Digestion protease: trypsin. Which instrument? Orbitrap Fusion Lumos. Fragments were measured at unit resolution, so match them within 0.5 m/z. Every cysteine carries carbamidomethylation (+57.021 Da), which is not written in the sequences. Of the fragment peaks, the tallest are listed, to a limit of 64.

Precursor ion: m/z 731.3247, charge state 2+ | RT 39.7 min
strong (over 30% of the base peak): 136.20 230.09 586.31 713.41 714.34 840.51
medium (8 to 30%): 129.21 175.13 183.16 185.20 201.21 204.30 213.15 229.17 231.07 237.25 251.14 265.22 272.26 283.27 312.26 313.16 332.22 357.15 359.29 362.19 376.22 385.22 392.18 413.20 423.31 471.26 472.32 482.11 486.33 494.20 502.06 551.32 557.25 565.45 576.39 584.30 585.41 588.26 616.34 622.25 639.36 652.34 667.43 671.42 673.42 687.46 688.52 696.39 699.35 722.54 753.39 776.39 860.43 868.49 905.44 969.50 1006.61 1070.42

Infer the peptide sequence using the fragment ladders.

Precursor at m/z 731.3247 and 2+, hence neutral mass 1460.635 Da.

For the y series, read from the C-terminus and start from water plus a proton (19.018):
y? 423.31: +404.29 = an open gap
y? 494.20: +70.89 = A
y? 565.45: +71.25 = A
y? 652.34: +86.89 = S
y? 753.39: +101.05 = T
y? 840.51: +87.12 = S
y? 969.50: +128.99 = E
y? 1070.42: +100.92 = T
From the final y ion to the full peptide (MH+): 391.22 = an open gap

b ions: N-terminus first, starting mass one proton (1.007):
b2 229.17: +228.16 = a gap consistent with D + L/I, or E + V, or M + P, or N + N
b3 392.18: +163.01 = Y
b5 622.25: +230.07 = a gap consistent with D + D, or E + T, or M + V

Result: {228.16}YTESTSAA{404.29}, incomplete where a mass is shown.

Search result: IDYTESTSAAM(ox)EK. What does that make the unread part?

The gap of 228.16 is ID, calculated 228.111.
The gap of 404.29 is M(ox)EK, calculated 404.173.
Peptide mass: 1460.634 Da (calculated).

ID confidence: high, 99%
Fragment ions: y1-H2O = 129.21 | imm. Y = 136.20 | a2 = 201.21 | b2 = 229.17 | b3 = 392.18 | y3 = 423.31 | y4 = 494.20 | y5 = 565.45 | b5 = 622.25 | y6 = 652.34 | precursor-H2O++ = 722.54 | y7 = 753.39 | y8 = 840.51 | y9 = 969.50 | y10 = 1070.42